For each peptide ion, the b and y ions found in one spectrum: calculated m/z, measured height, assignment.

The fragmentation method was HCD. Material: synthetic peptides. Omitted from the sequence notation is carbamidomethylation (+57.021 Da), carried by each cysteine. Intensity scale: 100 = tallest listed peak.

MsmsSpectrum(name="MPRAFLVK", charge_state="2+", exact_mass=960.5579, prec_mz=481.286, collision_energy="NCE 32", mz=np.array([716.391, 147.113, 815.460, 603.307, 246.181, 830.525, 415.766, 358.699, 302.157, 385.202, 456.239, 359.265, 733.472, 577.371, 408.233, 506.334, 367.240, 229.101]), intensity=np.array([100, 56, 46, 29, 20, 8, 7, 5, 5, 3, 2, 2, 1, 1, 1, 1, 1, 1]), annotation=["b6", "y1", "b7", "b5", "y2", "y7", "y7 2+", "b6 2+", "b5 2+", "b3", "b4", "y3", "y6", "y5", "b7 2+", "y4", "y6 2+", "b2"])

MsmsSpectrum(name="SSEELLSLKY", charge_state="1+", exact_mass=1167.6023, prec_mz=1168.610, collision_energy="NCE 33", mz=np.array([433.157, 546.241, 310.176, 510.292, 659.325, 746.357, 304.114, 736.460, 423.260, 859.441, 175.071, 865.503, 994.546]), intensity=np.array([100, 96, 49, 41, 35, 28, 19, 17, 12, 8, 5, 5, 3]), annotation=["b4", "b5", "y2", "y4", "b6", "b7", "b3", "y6", "y3", "b8", "b2", "y7", "y8"])

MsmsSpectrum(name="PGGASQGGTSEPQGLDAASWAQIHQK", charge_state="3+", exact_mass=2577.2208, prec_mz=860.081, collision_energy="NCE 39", mz=np.array([412.230, 283.140, 929.396, 724.410, 997.521, 212.103, 275.171, 498.231, 525.314, 910.489, 370.172, 713.321, 653.373, 1254.623, 1068.558, 155.081, 800.353, 1139.596, 147.113, 1424.728, 1211.529, 612.274, 555.252, 1026.449, 1154.507, 455.748]), intensity=np.array([100, 88, 50, 34, 30, 28, 25, 24, 22, 20, 18, 15, 14, 13, 12, 11, 9, 9, 8, 7, 7, 7, 6, 3, 3, 2]), annotation=["y3", "b4", "b11", "y6", "y8", "b3", "y2", "b6", "y4", "y7", "b5", "b9", "y5", "y11", "y9", "b2", "b10", "y10", "y1", "y13", "b14", "b8", "b7", "b12", "b13", "y7 2+"])

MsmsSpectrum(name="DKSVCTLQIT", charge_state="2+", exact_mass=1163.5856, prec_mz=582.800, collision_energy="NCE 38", mz=np.array([120.066, 233.150, 691.308, 804.392, 244.129, 932.451, 430.230, 590.260, 331.161, 346.158, 295.634, 361.208, 402.700, 1045.535, 575.340]), intensity=np.array([100, 58, 50, 28, 27, 24, 23, 20, 17, 8, 7, 4, 3, 2, 1]), annotation=["y1", "y2", "b6", "b7", "b2", "b8", "b4", "b5", "b3", "b6 2+", "b5 2+", "y3", "b7 2+", "b9", "y5"])

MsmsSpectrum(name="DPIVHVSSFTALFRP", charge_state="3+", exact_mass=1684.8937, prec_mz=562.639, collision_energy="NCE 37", mz=np.array([603.361, 532.324, 419.240, 704.409, 562.298, 661.367, 326.171, 1025.542, 213.087, 835.431, 272.172, 425.239, 1124.610, 938.509, 851.477, 748.399, 116.071, 631.338, 982.499, 266.666, 331.187, 426.242, 1083.547, 374.703, 542.277, 1154.584, 418.219, 281.653]), intensity=np.array([100, 92, 76, 60, 29, 25, 20, 18, 17, 12, 11, 11, 9, 8, 8, 8, 6, 5, 4, 4, 3, 2, 2, 2, 1, 1, 1, 1]), annotation=["y5", "y4", "y3", "y6", "b5", "b6", "b3", "y9", "b2", "b8", "y2", "b4", "y10", "y8", "y7", "b7", "y1", "y11 2+", "b9", "y4 2+", "b6 2+", "y7 2+", "b10", "b7 2+", "b10 2+", "b11", "b8 2+", "b5 2+"])

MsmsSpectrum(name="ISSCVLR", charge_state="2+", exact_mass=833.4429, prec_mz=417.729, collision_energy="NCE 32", mz=np.array([721.366, 634.334, 175.119, 547.302, 387.271, 201.123, 288.203, 274.155, 317.671, 361.187, 448.186]), intensity=np.array([100, 57, 12, 11, 10, 9, 6, 2, 1, 1, 1]), annotation=["y6", "y5", "y1", "y4", "y3", "b2", "y2", "y4 2+", "y5 2+", "y6 2+", "b4"])

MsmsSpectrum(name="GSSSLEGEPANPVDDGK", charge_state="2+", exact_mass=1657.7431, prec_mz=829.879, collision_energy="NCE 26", mz=np.array([912.442, 1098.506, 630.309, 1227.549, 747.316, 744.352, 434.188, 561.251, 1041.485, 1029.448, 432.209, 204.134, 319.161, 1340.596, 1340.633, 533.257, 915.405, 618.273, 670.820, 1225.570, 815.389, 319.125, 714.336, 757.852, 456.725, 1427.665, 1455.623, 147.113, 844.368, 614.278, 145.061]), intensity=np.array([100, 45, 31, 26, 19, 8, 8, 8, 7, 7, 6, 5, 5, 4, 4, 3, 3, 3, 3, 2, 2, 2, 1, 1, 1, 1, 1, 1, 1, 1, 1]), annotation=["y9", "y11", "y6", "y12", "b8", "y7", "y4", "b6", "y10", "b11", "b5", "y2", "y3", "b14", "y13", "y5", "b10", "b7", "y13 2+", "b13", "y8", "b4", "y14 2+", "y15 2+", "y9 2+", "y14", "b15", "y1", "b9", "y12 2+", "b2"])

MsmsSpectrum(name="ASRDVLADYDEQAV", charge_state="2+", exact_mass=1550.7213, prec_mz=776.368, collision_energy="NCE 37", mz=np.array([828.421, 1106.511, 642.357, 713.394, 1235.554, 189.123, 529.273, 430.204, 991.484, 118.086, 414.714, 315.178, 1363.612, 553.759, 317.182, 159.076, 717.828, 496.246, 357.201]), intensity=np.array([100, 60, 38, 36, 20, 16, 16, 16, 16, 14, 6, 4, 4, 2, 2, 2, 1, 1, 1]), annotation=["b8", "b10", "b6", "b7", "b11", "y2", "b5", "b4", "b9", "y1", "b8 2+", "b3", "b12", "b10 2+", "y3", "b2", "b13 2+", "b9 2+", "b7 2+"])

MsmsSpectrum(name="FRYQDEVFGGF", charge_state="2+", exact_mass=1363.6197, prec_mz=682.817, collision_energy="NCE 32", mz=np.array([839.368, 166.086, 938.437, 223.108, 1085.505, 710.326, 1142.526, 1199.548, 280.129, 427.198, 595.299, 304.177, 420.188, 467.240, 355.666, 1217.559, 469.722, 526.266, 571.767]), intensity=np.array([100, 98, 80, 55, 45, 41, 31, 24, 22, 15, 7, 5, 3, 2, 2, 1, 1, 1, 1]), annotation=["b6", "y1", "b7", "y2", "b8", "b5", "b9", "b10", "y3", "y4", "b4", "b2", "b6 2+", "b3", "b5 2+", "y10", "b7 2+", "y5", "b9 2+"])

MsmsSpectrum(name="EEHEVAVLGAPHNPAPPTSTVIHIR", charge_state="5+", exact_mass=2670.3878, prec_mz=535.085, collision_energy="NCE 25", mz=np.array([560.827, 588.988, 695.299, 794.368, 626.683, 374.221, 692.336, 512.301, 776.381, 546.302, 538.346, 624.262, 644.872, 1023.595, 425.262, 454.230, 525.194, 397.688, 825.494, 413.251, 637.414, 1120.647, 348.153, 738.462, 461.893, 926.542, 659.706, 569.981, 518.259, 482.740, 701.894, 175.119, 288.203, 269.677, 513.951, 463.775, 312.635, 396.151, 964.473, 818.950, 369.735, 213.135, 907.452, 882.979, 635.315, 430.251, 319.211, 341.870, 770.423, 596.346, 740.863, 468.265, 517.923, 550.274, 259.092, 263.101]), intensity=np.array([100, 37, 26, 24, 17, 16, 15, 15, 11, 10, 9, 6, 5, 5, 4, 4, 4, 3, 3, 3, 3, 3, 2, 2, 2, 2, 2, 2, 2, 2, 2, 2, 1, 1, 1, 1, 1, 1, 1, 1, 1, 1, 1, 1, 1, 1, 1, 1, 1, 1, 1, 1, 1, 1, 1, 1]), annotation=["y10 2+", "y17 3+", "b6", "b7", "y18 3+", "y10 3+", "b13 2+", "y9 2+", "b15 2+", "y15 3+", "y4", "b5", "y12 2+", "y9", "y3", "b8 2+", "b4", "b7 2+", "y7", "y7 2+", "y5", "y10", "b6 2+", "y6", "b13 3+", "y8", "y19 3+", "y16 3+", "b10 2+", "b9 2+", "y13 2+", "y1", "y2", "y4 2+", "y14 3+", "y8 2+", "b5 2+", "b3", "b9", "y15 2+", "y6 2+", "y3 2+", "b8", "y17 2+", "b12 2+", "y12 3+", "y5 2+", "y9 3+", "y14 2+", "y11 2+", "b14 2+", "y13 3+", "b15 3+", "b16 3+", "b2", "b4 2+"])

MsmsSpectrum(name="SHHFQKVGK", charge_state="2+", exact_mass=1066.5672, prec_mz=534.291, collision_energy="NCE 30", mz=np.array([225.098, 843.484, 204.134, 422.245, 706.425, 490.775, 147.113, 362.157]), intensity=np.array([100, 61, 30, 29, 24, 23, 12, 9]), annotation=["b2", "y7", "y2", "y7 2+", "y6", "y8 2+", "y1", "b3"])